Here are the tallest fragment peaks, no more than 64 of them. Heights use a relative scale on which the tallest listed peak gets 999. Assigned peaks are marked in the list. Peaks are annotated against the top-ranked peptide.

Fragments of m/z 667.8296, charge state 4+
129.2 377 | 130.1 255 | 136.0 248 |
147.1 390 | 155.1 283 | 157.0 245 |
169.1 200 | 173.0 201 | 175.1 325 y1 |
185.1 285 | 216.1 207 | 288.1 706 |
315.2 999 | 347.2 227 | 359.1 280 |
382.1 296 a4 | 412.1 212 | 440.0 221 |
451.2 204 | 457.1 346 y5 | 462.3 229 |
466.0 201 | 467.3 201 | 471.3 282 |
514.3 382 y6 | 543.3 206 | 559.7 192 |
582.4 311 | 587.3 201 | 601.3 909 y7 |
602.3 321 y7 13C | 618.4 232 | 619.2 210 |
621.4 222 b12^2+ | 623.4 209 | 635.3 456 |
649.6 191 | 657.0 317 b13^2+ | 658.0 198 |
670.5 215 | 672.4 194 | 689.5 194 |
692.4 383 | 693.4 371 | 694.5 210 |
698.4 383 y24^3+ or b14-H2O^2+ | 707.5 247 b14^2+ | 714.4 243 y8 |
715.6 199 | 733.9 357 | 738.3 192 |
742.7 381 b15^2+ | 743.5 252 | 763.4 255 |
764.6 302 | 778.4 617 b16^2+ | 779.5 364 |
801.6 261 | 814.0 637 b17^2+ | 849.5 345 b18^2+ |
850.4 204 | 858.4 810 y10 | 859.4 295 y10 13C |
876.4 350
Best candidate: GSQHS[Phospho]PTRPAAAATAAAALGSLSGPGGAR
Probability: 85%
Other candidates: GS[Phospho]QHSPTRPAAAATAAAALGSLSGPGGAR, 10%
Monoisotopic mass: 2667.2878 Da; Explained intensity: 35%; Cleavages seen: 13 of 28; Protein's organism: Mus musculus; Observed mass: 2667.289 Da; Residues whose order the peaks leave open: G1-A12, G20-S21, P25-A28

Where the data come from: Taxon: Mus musculus. Which instrument? Orbitrap Fusion Lumos. Fragments were measured at unit resolution, so match them within 0.5 m/z.